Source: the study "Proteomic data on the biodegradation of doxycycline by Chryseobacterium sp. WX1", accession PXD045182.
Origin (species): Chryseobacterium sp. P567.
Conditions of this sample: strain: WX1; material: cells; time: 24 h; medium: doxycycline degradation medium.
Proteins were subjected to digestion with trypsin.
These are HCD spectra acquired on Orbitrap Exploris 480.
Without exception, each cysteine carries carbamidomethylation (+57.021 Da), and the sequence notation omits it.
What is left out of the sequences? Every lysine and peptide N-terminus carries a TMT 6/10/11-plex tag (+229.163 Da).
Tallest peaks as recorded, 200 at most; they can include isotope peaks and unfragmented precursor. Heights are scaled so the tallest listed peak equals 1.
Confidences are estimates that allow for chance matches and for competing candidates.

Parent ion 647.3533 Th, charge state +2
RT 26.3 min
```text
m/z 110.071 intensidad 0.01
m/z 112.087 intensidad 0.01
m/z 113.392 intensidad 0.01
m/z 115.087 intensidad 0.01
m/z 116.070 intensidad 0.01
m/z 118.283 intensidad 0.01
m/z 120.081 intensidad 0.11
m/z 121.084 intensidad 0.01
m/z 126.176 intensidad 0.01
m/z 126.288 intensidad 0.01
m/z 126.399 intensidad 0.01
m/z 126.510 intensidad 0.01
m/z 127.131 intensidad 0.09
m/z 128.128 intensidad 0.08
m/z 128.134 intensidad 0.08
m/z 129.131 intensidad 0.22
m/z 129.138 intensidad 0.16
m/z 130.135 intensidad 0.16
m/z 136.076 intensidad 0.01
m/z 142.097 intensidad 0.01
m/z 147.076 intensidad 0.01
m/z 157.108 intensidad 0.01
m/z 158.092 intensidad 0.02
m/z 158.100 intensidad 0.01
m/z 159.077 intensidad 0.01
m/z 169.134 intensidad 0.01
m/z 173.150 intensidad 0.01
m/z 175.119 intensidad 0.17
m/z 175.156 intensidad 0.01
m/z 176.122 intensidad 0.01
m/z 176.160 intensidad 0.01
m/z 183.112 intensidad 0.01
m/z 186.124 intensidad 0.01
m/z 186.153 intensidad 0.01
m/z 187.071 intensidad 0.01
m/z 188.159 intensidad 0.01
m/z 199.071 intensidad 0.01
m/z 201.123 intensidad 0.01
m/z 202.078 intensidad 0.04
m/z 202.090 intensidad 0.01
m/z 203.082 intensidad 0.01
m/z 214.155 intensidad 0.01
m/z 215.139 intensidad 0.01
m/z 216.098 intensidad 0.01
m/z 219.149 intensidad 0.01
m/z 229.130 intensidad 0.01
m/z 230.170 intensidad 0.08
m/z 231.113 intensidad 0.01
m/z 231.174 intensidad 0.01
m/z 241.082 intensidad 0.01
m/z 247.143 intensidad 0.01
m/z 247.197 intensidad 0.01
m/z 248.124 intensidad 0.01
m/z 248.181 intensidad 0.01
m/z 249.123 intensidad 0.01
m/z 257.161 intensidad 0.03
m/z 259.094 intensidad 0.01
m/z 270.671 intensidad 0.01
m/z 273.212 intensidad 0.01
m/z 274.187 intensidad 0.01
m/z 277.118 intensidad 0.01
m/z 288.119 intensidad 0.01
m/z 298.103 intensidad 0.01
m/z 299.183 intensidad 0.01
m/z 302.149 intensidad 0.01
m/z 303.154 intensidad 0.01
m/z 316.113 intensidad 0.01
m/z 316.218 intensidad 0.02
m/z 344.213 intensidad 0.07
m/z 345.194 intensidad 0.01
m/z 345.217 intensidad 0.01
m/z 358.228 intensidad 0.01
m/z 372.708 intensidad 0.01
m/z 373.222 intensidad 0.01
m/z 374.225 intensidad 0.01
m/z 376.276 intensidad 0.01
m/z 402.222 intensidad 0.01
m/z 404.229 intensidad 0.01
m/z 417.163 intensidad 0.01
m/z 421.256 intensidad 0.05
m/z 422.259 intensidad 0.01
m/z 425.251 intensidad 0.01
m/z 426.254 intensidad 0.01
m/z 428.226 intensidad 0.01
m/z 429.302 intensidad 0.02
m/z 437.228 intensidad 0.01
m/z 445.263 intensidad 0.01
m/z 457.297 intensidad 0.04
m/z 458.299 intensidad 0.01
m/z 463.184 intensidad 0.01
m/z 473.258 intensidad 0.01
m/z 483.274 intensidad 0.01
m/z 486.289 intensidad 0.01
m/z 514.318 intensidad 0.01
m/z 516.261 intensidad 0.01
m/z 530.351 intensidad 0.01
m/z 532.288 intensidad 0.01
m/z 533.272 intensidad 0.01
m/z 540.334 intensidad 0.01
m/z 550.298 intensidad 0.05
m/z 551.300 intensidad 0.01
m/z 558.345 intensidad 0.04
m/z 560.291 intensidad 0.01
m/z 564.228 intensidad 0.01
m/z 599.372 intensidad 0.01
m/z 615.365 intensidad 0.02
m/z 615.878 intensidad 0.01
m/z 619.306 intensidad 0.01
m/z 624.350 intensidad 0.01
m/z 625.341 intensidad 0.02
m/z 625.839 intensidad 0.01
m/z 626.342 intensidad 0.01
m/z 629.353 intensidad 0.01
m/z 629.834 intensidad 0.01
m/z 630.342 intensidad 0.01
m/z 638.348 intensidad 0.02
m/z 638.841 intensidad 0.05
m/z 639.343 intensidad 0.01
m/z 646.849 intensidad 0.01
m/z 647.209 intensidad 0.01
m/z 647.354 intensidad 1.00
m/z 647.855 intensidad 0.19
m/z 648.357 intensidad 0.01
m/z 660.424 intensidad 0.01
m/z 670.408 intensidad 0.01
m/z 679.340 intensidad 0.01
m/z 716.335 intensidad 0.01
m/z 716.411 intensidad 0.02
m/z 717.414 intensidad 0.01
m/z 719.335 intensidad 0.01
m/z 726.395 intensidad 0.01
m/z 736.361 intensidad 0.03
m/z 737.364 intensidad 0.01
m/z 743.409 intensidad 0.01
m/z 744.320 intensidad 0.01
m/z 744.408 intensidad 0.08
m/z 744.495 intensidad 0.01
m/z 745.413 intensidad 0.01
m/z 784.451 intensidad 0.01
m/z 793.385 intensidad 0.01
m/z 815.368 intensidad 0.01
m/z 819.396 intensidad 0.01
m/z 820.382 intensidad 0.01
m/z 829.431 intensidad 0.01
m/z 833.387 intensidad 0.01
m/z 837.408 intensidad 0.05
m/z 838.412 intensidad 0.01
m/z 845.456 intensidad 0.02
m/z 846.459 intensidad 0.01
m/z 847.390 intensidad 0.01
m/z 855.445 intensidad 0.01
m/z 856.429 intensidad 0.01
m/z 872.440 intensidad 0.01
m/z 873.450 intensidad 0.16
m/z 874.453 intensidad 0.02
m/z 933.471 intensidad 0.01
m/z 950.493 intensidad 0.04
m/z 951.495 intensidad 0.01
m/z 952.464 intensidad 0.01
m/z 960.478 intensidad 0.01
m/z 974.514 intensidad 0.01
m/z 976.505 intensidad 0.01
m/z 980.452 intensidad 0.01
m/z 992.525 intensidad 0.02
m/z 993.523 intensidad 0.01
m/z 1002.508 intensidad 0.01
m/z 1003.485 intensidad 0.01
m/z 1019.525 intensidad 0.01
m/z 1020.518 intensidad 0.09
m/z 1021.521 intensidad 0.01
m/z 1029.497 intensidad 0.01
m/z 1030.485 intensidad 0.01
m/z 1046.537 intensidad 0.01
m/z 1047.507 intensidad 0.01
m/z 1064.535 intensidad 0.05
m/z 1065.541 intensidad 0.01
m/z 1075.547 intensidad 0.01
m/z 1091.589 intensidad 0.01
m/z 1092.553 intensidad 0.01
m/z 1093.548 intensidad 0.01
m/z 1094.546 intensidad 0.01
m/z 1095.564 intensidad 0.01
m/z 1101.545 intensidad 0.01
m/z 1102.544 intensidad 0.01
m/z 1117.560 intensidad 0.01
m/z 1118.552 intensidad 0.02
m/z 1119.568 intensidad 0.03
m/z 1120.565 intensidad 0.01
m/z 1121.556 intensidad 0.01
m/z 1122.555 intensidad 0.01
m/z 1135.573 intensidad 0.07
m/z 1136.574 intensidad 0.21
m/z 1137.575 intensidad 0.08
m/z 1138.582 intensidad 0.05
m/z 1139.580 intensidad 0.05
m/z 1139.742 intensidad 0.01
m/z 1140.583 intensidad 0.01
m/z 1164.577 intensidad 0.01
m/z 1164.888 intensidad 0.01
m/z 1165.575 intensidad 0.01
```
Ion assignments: 175.12 y_1+, 274.19 y_2+, 421.26 y_3+, 550.30 y_4+, 679.34 y_5+, 736.36 y_6+, 837.41 y_7+, 950.49 y_8+, 344.21 b_1+, 457.30 b_2+, 558.35 b_3+, 615.37 b_4+, 744.41 b_5+, 873.45 b_6+, 1020.52 b_7+, 157.11 y_1-H2O+, 158.09 y_1-NH3+, 257.16 y_2-NH3+, 404.23 y_3-NH3+, 532.29 y_4-H2O+, 533.27 y_4-NH3+, 719.34 y_6-NH3+, 819.40 y_7-H2O+, 820.38 y_7-NH3+, 933.47 y_8-NH3+, 540.33 b_3-H2O+, 726.40 b_5-H2O+, 855.45 b_6-H2O+, 856.43 b_6-NH3+, 1002.51 b_7-H2O+, 1003.49 b_7-NH3+, 316.22 a_1+, 429.30 a_2+, 530.35 a_3+, 716.41 a_5+, 845.46 a_6+, 992.53 a_7+, 638.35 precursor-H2O++, 638.84 precursor-NH3++, 647.35 precursor++, 159.08 int. TG, 187.07 int. GE, 215.14 int. LT, 219.15 int. FV-CO, 241.08 int. EE-H2O, 247.14 int. FV, 249.12 int. EF-CO, 259.09 int. EE, 277.12 int. EF, 288.12 int. TGE, 298.10 int. GEE-H2O, 316.11 int. GEE, 417.16 int. TGEE, 463.18 int. GEEF, 112.09 R-NH3 immonium, 120.08 F immonium, 230.17 tag ion, 127.13 reporter, 128.13 reporter, 128.13 reporter, 129.13 reporter, 129.14 reporter, 130.14 reporter, 121.08 F immonium 13C, 176.12 y_1+ 13C, 231.17 tag ion 13C, 345.22 b_1+ 13C, 422.26 y_3+ 13C, 458.30 b_2+ 13C, 551.30 y_4+ 13C, 639.34 precursor-NH3++ 13C, 647.86 precursor++ 13C, 648.36 precursor++ 13C2, 717.41 a_5+ 13C, 737.36 y_6+ 13C, 745.41 b_5+ 13C, 838.41 y_7+ 13C, 846.46 a_6+ 13C, 874.45 b_6+ 13C, 951.50 y_8+ 13C, 993.52 a_7+ 13C, 1021.52 b_7+ 13C
Hits:
1. NLTGEEFVR, 99%
Explained intensity: 77%
Measured neutral mass: 1292.692 Da